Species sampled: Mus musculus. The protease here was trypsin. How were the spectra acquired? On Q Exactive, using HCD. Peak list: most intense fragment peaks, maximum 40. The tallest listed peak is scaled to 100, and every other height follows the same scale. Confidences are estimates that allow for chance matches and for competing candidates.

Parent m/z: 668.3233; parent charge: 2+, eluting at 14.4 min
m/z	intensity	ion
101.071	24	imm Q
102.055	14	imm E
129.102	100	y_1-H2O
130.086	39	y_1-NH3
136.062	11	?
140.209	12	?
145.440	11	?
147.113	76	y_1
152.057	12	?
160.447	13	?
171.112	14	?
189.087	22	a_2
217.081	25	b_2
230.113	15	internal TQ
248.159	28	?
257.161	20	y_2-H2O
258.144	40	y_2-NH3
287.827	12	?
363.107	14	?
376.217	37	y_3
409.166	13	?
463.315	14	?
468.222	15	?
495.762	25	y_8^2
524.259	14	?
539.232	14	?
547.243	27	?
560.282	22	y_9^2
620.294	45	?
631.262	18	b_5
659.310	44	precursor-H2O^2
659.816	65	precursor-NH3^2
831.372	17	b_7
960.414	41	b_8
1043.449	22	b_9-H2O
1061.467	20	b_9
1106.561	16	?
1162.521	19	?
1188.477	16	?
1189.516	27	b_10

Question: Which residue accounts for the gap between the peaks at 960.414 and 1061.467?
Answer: It works out to 101.053, which fits threonine (T) (residue mass 101.048).

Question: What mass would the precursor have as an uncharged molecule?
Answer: First m/z − 1.00728, then × 2: 1334.632 Da.

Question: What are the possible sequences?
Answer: SEEERVTETQK (99%)

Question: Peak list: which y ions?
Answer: y1, y3, y8 and y9.

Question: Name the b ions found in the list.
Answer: b2, b5, b7, b8, b9 and b10.

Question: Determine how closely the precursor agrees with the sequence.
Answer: A theoretical m/z of 668.3230 puts the error at +0.5 ppm.